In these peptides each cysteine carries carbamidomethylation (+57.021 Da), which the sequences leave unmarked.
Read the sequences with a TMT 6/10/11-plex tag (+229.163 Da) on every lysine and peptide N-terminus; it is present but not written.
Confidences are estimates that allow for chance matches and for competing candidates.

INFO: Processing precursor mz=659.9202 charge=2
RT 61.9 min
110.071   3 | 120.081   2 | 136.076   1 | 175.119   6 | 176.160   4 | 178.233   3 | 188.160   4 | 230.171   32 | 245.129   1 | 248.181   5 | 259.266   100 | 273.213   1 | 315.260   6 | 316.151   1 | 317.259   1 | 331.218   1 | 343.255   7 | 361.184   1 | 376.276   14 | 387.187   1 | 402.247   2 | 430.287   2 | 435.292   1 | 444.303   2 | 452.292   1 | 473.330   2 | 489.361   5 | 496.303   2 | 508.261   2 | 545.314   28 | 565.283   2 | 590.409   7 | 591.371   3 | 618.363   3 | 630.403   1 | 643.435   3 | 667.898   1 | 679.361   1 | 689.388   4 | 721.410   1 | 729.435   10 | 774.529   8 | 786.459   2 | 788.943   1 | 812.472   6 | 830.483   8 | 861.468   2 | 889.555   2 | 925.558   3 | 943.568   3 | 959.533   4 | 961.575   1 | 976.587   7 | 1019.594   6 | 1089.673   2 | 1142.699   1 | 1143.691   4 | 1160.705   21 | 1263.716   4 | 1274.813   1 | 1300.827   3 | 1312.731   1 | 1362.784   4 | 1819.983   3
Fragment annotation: y1 +K 376.28, y2 +I 489.36, y3 +T 590.41, y5 +IA 774.53, y6 +D 889.56, y7 +S 976.59, b1 +L 343.26, b2 +S 430.29, b3 +D 545.31, b5 +IA 729.44, b6 +T 830.48, b7 +I 943.57, y4-H2O 643.44, b6-H2O 812.47, b7-H2O 925.56, a1 315.26, int(SDI) 316.15, int(SDIA) 387.19, cleaved tag 230.17
Peptide: LSDIATIK
Reliability: 99%
Formula: C54[13C]8H109N11[15N]2O17; Calculated monoisotopic mass: 1317.8273 Da; Matched intensity: 41%; Bonds covered: 6 of 7; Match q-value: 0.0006; Protein: Swarming motility protein SwrC (swrC, O31501); Position in protein: 290-297; Organism: Bacillus subtilis; Measured neutral mass: 1317.826 Da; Residues the ladder does not order: I4-A5

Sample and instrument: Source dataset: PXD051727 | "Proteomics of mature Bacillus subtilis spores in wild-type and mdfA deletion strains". Biological source: Bacillus subtilis PY79. Experimental condition: strain: PY79; material: mature spores; extract: high pH reversed-phase peptide fraction; fraction: 5. Digestion enzyme: trypsin. These spectra were measured on Orbitrap Fusion.